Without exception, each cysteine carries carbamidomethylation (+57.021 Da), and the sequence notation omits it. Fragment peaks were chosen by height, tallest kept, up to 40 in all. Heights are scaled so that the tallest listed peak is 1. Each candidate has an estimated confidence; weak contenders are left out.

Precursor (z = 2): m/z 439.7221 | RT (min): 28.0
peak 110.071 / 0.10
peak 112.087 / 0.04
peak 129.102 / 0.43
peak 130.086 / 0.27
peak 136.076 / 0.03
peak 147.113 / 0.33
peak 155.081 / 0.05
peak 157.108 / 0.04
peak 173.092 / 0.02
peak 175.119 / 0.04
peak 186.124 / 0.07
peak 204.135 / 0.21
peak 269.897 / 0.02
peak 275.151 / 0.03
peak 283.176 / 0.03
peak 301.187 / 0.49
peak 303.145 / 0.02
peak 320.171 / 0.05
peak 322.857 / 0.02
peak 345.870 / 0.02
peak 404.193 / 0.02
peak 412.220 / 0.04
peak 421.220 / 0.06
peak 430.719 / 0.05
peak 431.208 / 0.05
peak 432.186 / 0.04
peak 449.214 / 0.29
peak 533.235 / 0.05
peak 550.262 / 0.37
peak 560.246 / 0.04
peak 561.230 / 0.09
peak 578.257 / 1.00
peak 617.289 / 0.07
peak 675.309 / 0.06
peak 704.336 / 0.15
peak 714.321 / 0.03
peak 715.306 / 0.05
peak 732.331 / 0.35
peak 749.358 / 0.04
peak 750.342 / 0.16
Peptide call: RYEEPGK [0.99]
PTMs: none
Molecular formula: C38H59N11O13
Calculated monoisotopic mass: 877.4294 Da
Bond coverage: 5 of 6
Observed mass: 877.430 Da
Fragment annotation: 112.087 is immonium R-NH3 | 129.102 is y1-H2O | 130.086 is y1-NH3 | 136.076 is immonium Y | 147.113 is y1 | 155.081 is internal PG | 186.124 is y2-H2O | 204.135 is y2 | 283.176 is y3-H2O | 301.187 is y3 | 303.145 is b2-NH3 | 320.171 is b2 | 412.220 is y4-H2O | 421.220 is a3 | 430.719 is prec-H2O++ | 431.208 is prec-NH3++ | 432.186 is b3-NH3 | 449.214 is b3 | 550.262 is a4 | 560.246 is b4-H2O | 561.230 is b4-NH3 | 578.257 is b4 | 675.309 is b5 | 704.336 is a6 | 714.321 is b6-H2O | 715.306 is b6-NH3 | 732.331 is b6

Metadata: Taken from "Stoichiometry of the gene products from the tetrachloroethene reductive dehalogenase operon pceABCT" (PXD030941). This one is from Dehalobacter restrictus. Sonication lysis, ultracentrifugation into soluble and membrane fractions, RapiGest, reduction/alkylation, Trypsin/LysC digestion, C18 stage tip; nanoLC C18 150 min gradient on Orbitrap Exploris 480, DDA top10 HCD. The proteins were cleaved with trypsin. Fragmentation by HCD; spectra measured on Orbitrap Exploris 480.